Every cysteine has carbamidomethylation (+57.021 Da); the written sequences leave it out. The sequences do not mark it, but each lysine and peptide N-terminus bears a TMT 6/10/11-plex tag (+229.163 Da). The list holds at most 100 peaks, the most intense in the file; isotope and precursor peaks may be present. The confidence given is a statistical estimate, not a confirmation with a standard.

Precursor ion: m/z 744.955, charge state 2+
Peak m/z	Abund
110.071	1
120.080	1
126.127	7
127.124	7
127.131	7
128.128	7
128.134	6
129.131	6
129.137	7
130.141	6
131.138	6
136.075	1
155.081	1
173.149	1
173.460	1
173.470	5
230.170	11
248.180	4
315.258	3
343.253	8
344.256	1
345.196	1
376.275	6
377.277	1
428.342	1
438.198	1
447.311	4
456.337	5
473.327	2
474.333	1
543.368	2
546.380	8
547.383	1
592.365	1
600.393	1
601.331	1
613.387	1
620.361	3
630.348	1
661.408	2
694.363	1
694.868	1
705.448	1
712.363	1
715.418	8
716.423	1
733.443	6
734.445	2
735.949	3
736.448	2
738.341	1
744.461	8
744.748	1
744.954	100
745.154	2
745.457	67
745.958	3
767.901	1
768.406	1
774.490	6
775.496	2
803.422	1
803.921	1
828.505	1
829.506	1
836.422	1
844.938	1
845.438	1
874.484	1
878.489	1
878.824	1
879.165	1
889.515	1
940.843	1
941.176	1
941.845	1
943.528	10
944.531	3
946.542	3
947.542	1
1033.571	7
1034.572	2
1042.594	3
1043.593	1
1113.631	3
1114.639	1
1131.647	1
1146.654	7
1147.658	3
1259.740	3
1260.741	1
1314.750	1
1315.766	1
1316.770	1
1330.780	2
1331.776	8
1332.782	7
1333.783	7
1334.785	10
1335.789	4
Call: LLSGDLDVAK (very high, 99%)
Modifications: only the fixed ones
Molecular formula: C61[13C]8H119N13[15N]2O20
Calculated mass: 1487.8965 Da
Explained intensity: 77%
Cleavages seen: 9 of 9
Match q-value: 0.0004
Protein: AP complex subunit beta (CTHT_0019150, G0S302)
Protein positions: 531-540
Protein's organism: Chaetomium thermophilum
Neutral mass: 1487.895 Da
Peak identities: 376.275 y1, 447.311 y2, 546.380 y3, 661.408 y4, 774.490 y5, 889.515 y6, 946.542 y7, 1033.571 y8, 1146.654 y9, 343.253 b1, 456.337 b2, 543.368 b3, 600.393 b4, 715.418 b5, 828.505 b6, 943.528 b7, 1042.594 b8, 1113.631 b9, 315.258 a1, 428.342 a2, 735.949 prec-H2O++, 744.954 prec++, 230.170 intact tag, 126.127 reporter ion, 127.124 reporter ion, 127.131 reporter ion, 128.128 reporter ion, 128.134 reporter ion, 129.131 reporter ion, 129.137 reporter ion, 130.141 reporter ion, 131.138 reporter ion, 344.256 b1 isotope, 377.277 y1 isotope, 547.383 y3 isotope, 716.423 b5 isotope, 736.448 prec-H2O++ isotope, 745.457 prec++ isotope, 745.958 prec++ 2nd isotope, 775.496 y5 isotope, 829.506 b6 isotope, 944.531 b7 isotope, 947.542 y7 isotope, 1034.572 y8 isotope, 1043.593 b8 isotope, 1114.639 b9 isotope, 1147.658 y9 isotope

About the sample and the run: The sample derives from Thermochaetoides thermophila. Conditions of this sample: strain: CGMCC 3.17990; material: mycelium; medium: CCM medium; time: 3 days growth; temperature: 30, 50 and 55 °C mixed in one TMT set; fraction: 2. The proteins were cleaved with trypsin. The instrument in this experiment was Q Exactive Plus; ions were fragmented by HCD.